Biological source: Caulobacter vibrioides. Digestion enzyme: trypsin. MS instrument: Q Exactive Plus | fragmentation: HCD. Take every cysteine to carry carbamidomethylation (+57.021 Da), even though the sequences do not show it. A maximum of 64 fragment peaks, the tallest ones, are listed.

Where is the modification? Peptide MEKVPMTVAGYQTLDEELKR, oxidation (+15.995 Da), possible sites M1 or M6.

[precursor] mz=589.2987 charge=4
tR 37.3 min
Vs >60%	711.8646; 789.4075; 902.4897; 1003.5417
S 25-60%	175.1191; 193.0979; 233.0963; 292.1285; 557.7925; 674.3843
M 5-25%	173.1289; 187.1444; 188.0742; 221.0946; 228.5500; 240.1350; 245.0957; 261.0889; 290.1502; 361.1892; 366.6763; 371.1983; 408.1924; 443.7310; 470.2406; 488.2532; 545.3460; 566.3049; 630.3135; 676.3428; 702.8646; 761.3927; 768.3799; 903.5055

The site is M6, and the peptide is written MEKVPM[+15.9949]TVAGYQTLDEELKR. The modification must be on M6, not on M1, to fit b2 at 261.0889 and b4 at 488.2532.

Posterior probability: 99%
Matched peaks: 175.1191 -> y1, 233.0963 -> a2, 245.0957 -> internal PM[+15.9949], 261.0889 -> b2, 292.1285 -> internal YQ, 361.1892 -> a3, 366.6763 -> b6^2, 408.1924 -> b7-H2O^2, 470.2406 -> b4-H2O, 488.2532 -> b4, 545.3460 -> y4, 557.7925 -> y9-NH3^2, 566.3049 -> y9^2, 674.3843 -> y5, 676.3428 -> y11^2, 702.8646 -> y12-H2O^2, 711.8646 -> y12^2, 761.3927 -> y13^2, 789.4075 -> y6, 902.4897 -> y7, 1003.5417 -> y8